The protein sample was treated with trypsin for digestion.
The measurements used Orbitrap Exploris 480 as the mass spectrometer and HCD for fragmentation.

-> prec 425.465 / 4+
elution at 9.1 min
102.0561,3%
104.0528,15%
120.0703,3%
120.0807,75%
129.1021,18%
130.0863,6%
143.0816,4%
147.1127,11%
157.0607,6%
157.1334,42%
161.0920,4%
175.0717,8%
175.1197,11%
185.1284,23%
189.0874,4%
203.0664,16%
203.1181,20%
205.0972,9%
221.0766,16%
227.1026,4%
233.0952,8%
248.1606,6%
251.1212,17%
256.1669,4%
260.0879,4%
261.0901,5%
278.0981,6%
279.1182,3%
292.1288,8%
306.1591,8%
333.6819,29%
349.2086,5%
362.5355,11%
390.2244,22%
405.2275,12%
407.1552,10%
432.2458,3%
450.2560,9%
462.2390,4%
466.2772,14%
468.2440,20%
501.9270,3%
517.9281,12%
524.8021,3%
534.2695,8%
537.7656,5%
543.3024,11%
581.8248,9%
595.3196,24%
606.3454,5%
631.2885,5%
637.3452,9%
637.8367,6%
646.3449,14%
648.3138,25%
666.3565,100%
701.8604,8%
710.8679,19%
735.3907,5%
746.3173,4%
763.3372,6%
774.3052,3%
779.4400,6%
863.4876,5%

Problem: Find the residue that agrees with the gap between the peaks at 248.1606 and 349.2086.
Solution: gap=101.0480; residue=threonine (T); residue mass=101.0477

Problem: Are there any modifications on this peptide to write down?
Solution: None to report.

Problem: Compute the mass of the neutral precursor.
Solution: Take the m/z, subtract 1.00728, multiply what remains by 4, and you get 1697.831 Da.

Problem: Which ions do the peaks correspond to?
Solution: 147.11 -> y1 +K | 248.16 -> y2 +T | 349.21 -> y3 +T | 450.26 -> y4 +T | 606.35 -> y6 +GV | 735.39 -> y7 +E | 863.49 -> y8 +K | 432.25 -> y8++ | 524.80 -> y10++ +GK | 581.82 -> y11++ +N | 646.34 -> y12++ +E | 710.87 -> y13++ +E | 517.93 -> y14+++ +M | 279.12 -> b2 +FM | 129.10 -> y1-H2O | 130.09 -> y1-NH3 | 637.35 -> y12-H2O++ | 637.84 -> y12-NH3++ | 701.86 -> y13-H2O++ | 251.12 -> a2 | 102.06 -> imm(E) | 104.05 -> imm(M) | 120.08 -> imm(F)

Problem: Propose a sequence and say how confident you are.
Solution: FMEENGKKEGVTTTK
Confidence in the match: firm
Probable second peptide in the scan: SDNEVMR, charge 2, m/z 425.69; its peaks: 175.12 -> y1 | 203.07 -> b2 | 306.16 -> y2 | 405.23 -> y3 | 534.27 -> y4 | 648.31 -> y5 | 763.34 -> y6